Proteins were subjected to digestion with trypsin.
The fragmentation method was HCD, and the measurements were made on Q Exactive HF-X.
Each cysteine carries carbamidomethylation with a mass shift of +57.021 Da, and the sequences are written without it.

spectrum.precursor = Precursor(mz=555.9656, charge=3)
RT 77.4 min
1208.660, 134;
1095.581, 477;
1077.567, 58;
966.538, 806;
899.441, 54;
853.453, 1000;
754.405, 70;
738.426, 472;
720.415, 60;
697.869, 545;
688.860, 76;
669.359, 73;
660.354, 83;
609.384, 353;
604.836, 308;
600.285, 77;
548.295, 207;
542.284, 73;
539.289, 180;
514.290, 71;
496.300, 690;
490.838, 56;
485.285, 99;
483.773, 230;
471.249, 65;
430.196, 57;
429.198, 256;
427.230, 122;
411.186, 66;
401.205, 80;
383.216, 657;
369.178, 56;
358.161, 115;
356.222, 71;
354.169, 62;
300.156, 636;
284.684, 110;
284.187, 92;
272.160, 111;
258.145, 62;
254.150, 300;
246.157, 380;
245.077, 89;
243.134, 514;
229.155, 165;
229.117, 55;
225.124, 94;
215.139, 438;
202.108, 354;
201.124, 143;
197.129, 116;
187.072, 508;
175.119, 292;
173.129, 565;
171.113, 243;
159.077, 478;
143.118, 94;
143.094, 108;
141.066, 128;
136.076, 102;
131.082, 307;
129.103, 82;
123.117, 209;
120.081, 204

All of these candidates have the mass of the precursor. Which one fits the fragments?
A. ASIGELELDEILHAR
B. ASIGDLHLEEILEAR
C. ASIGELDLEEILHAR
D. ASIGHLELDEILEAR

A
For the b and y ions, the match counts are 19 for A, 7 for B, 15 for C and 7 for D.

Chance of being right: 99%
Matched peaks: [(853.453, "y7+"), (966.538, "y8+"), (496.300, "y4+"), (383.216, "y3+"), (300.156, "int. IGE"), (173.129, "int. SI-CO"), (697.869, "y12++"), (243.134, "int. EL"), (187.072, "int. GE"), (159.077, "b2+"), (1095.581, "y9+"), (738.426, "y6+"), (215.139, "int. EL-CO"), (246.157, "y2+"), (609.384, "y5+"), (604.836, "y10++"), (131.082, "a2+"), (254.150, "b3-H2O+"), (175.119, "y1+"), (429.198, "int. GELE"), (171.113, "int. IG"), (483.773, "y8++"), (548.295, "y9++"), (539.289, "y9-H2O++"), (201.124, "int. SI"), (1208.660, "y10+"), (141.066, "b2-H2O+"), (427.230, "y7++"), (358.161, "int. ELD"), (272.160, "b3+"), (225.124, "int. EL-H2O"), (143.118, "int. IG-CO"), (245.077, "int. DE"), (660.354, "y11-H2O++"), (688.860, "y12-H2O++"), (669.359, "y11++"), (754.405, "y13++"), (471.249, "int. LELD"), (258.145, "int. SIG"), (720.415, "y6-H2O+"), (1077.567, "y9-H2O+"), (229.117, "int. LD")]